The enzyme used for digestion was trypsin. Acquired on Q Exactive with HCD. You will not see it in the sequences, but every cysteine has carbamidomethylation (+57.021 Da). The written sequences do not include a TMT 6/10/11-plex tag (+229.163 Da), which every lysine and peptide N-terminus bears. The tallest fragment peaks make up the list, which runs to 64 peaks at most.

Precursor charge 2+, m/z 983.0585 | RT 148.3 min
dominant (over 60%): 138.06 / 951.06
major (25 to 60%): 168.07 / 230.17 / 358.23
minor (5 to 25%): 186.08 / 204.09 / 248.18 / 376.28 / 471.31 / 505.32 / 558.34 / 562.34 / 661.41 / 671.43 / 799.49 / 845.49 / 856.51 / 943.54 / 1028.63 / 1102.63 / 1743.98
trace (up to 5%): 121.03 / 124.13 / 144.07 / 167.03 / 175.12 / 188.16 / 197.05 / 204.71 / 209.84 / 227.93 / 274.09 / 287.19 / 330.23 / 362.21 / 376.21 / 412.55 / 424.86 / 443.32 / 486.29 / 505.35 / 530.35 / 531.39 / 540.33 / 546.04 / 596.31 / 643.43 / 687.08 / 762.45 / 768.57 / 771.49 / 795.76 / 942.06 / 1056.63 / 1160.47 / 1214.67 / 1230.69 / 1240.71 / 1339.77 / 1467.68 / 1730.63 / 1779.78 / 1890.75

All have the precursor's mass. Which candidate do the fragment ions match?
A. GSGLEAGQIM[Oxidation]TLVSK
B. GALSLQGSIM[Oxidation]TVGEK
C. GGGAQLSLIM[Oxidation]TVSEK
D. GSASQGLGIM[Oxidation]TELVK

Answer: B
The counts of b and y ions that match are 2 for A, 14 for B, 3 for C and 2 for D.

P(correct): 99%
Labelled peaks: 951.06: precursor-CH4SO²⁺; 230.17: intact tag; 358.23: b2; 558.34: b4; 562.34: y3; 471.31: b3; 376.28: y1; 1102.63: y9-CH4SO; 943.54: b8; 799.49: b6; 661.41: y4; 671.43: b5; 1028.63: a9; 845.49: y6-CH4SO; 856.51: b7; 505.32: y2; 330.23: a2; 762.45: y5; 771.49: a6; 1230.69: y10-CH4SO; 1056.63: b9; 443.32: a3; 287.19: b1; 1240.71: b11-CH4SO; 1339.77: b12-CH4SO; 530.35: a4; 540.33: b4-H2O; 643.43: a5